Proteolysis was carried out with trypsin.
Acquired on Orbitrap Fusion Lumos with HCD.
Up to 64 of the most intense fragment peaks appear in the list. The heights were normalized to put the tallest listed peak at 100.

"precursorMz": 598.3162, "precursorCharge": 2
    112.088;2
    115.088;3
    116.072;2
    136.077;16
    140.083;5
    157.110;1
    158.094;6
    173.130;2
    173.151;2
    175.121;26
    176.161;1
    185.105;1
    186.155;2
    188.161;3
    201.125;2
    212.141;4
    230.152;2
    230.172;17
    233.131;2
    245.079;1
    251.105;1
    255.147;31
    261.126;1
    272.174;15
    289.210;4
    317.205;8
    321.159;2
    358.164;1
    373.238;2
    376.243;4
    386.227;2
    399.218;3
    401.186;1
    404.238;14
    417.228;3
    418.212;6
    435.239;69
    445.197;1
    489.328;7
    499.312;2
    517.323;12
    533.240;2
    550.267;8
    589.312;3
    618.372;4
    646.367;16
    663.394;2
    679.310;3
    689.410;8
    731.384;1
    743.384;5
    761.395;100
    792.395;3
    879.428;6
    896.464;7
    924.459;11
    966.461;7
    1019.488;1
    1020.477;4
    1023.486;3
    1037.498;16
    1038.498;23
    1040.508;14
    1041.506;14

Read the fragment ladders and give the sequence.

The precursor, m/z 598.3162 with charge state 2+, has neutral mass 1194.618 Da.

From a start of water plus a proton (19.018), the y ions read from the C-terminal end:
y1 175.121: +156.103 = R
y2 272.174: +97.053 = P
y3 435.239: +163.065 = Y
y4 550.267: +115.028 = D
y5 679.310: +129.043 = E
y6 792.395: +113.085 = L/I
y7 879.428: +87.033 = S
Final y -> MH+: 316.20 = S with the terminal +229.16

b ladder as read from the N-terminus, with a proton (1.007) as the base:
b1 317.205: +316.198 = S with the terminal +229.16
b2 404.238: +87.033 = S
b3 517.323: +113.085 = L/I
b4 646.367: +129.044 = E
b5 761.395: +115.028 = D
b6 924.459: +163.064 = Y
Last b -> MH+ - H2O (whole peptide): 253.16 = maybe P + R; order not shown

For the matched peptide, (tmt)-SSIEDYPR, the calculated mass is 1194.608 Da. These steps cannot tell L from I.

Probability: 0.99
Peak identities: 175.121 y1 | 272.174 y2 | 435.239 y3 | 550.267 y4 | 679.310 y5 | 792.395 y6 | 879.428 y7 | 317.205 b1 | 404.238 b2 | 517.323 b3 | 646.367 b4 | 761.395 b5 | 924.459 b6 | 157.110 y1-H2O | 158.094 y1-NH3 | 255.147 y2-NH3 | 417.228 y3-H2O | 418.212 y3-NH3 | 533.240 y4-NH3 | 386.227 b2-H2O | 499.312 b3-H2O | 743.384 b5-H2O | 289.210 a1 | 376.243 a2 | 489.328 a3 | 618.372 a4 | 896.464 a6 | 589.312 p-H2O^2 | 173.130 int. SI-CO | 201.125 int. SI | 233.131 int. YP-CO | 245.079 int. ED | 261.126 int. YP | 358.164 int. IED | 445.197 int. SIED | 112.088 Imm-R-NH3 | 136.077 Imm-Y | 230.172 intact tag